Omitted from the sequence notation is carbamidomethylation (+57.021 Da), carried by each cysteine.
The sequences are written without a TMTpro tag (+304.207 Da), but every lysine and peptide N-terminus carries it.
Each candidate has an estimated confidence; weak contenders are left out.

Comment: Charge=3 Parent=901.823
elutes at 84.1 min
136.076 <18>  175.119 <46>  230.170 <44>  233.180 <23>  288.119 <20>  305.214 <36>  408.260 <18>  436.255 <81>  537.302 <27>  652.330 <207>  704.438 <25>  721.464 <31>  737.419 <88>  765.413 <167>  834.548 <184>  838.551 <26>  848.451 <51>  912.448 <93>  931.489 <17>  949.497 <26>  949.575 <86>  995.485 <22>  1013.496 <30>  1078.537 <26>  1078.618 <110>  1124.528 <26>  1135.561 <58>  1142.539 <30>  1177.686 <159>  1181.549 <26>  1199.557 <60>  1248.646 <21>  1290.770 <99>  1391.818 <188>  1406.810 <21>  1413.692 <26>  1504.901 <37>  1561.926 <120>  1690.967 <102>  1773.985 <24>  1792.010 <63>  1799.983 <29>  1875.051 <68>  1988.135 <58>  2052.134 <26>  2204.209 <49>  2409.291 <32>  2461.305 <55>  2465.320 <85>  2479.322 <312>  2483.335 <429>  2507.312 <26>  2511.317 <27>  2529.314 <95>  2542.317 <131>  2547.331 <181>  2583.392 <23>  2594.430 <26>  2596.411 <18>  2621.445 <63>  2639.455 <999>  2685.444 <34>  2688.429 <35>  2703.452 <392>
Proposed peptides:
  MTDIM[Oxidation]TEGITIVEDINKR [high, 99%]
Molecular formula: C103[13C]14H201N25[15N]4O38S2; Share of listed intensity explained: 52%; Bonds covered: 16 of 17; Source protein: Syntaxin-binding protein 1 (Stxbp1, P61765); Neutral mass: 2702.447 Da
Assignments:
- y1, 175.119
- TEG internal, 288.119
- intact tag, 305.214
- a1, 408.260
- b1, 436.255
- b2, 537.302
- b3, 652.330
- y3-NH3, 704.438
- y3, 721.464
- a4, 737.419
- b4, 765.413
- y4, 834.548
- b5-CH4SO, 848.451
- b5, 912.448
- b6-CH4SO, 949.497
- y5, 949.575
- b6-H2O, 995.485
- b6, 1013.496
- b7-CH4SO, 1078.537
- y6, 1078.618
- b7-H2O, 1124.528
- b8-CH4SO, 1135.561
- b7, 1142.539
- y7, 1177.686
- b8-H2O, 1181.549
- b8, 1199.557
- b9-CH4SO, 1248.646
- y8, 1290.770
- y9, 1391.818
- b10, 1413.692
- y10, 1504.901
- y11, 1561.926
- y12, 1690.967
- y13, 1792.010
- y14-CH4SO, 1875.051
- y15-CH4SO, 1988.135
- y15, 2052.134
- y17-CH4SO, 2204.209
- b17-H2O, 2511.317
- prec, 2703.452

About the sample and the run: The biological material was derived from Rattus norvegicus. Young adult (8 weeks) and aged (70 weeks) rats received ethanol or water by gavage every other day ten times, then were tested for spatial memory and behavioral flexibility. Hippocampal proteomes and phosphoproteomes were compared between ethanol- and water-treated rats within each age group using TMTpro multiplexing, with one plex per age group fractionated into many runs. Sample conditions: material: hippocampus; time: young adult (8 weeks old at start); tmt mix: ethanol gavage and water gavage rats; fraction: 23. The protein sample was treated with trypsin for digestion. Spectra were acquired on Q Exactive HF.